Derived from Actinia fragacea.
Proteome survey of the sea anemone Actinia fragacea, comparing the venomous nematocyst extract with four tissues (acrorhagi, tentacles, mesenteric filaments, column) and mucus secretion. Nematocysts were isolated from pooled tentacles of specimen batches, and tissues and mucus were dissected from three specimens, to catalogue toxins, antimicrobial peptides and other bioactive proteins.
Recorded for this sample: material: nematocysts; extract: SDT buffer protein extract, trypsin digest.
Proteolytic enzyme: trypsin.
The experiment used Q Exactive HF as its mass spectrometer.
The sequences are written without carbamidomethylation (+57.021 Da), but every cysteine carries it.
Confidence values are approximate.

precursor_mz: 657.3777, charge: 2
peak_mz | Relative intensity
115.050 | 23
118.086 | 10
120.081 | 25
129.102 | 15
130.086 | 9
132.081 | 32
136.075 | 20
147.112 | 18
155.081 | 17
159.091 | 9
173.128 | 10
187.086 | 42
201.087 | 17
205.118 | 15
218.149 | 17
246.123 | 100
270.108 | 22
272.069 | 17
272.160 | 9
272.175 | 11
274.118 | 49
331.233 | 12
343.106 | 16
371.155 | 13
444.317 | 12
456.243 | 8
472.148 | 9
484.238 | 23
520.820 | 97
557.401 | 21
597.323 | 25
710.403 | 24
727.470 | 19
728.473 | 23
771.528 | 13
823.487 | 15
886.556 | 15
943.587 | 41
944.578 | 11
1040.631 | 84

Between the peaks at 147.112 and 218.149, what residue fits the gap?
The spacing comes out at 71.037. That corresponds to alanine (A), residue mass 71.037.

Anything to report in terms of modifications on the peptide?
None.

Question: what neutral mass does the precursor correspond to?
Evaluating 2 × (m/z − 1.00728) gives 1312.741 Da.

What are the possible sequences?
1) SWPGDTIILLAK - 99%

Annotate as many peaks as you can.
y1-H2O (129.102), y1-NH3 (130.086), y1 (147.112), int(PG) (155.081), imm W (159.091), y2 (218.149), a2 (246.123), int(PGD) (270.108), b2 (274.118), y3 (331.233), int(PGDT) (371.155), y4 (444.317), int(PGDTI) (484.238), y10²⁺ (520.820), y5 (557.401), int(PGDTII) (597.323), y7 (771.528), y8 (886.556), y9 (943.587), y10 (1040.631)

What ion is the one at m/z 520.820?
The ion y10²⁺ accounts for m/z 520.820: the last 10 residues (PGDTIILLAK), charge 2+.

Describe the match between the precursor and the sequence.
The theoretical value, m/z 657.3768, yields a relative error of +1.3 ppm.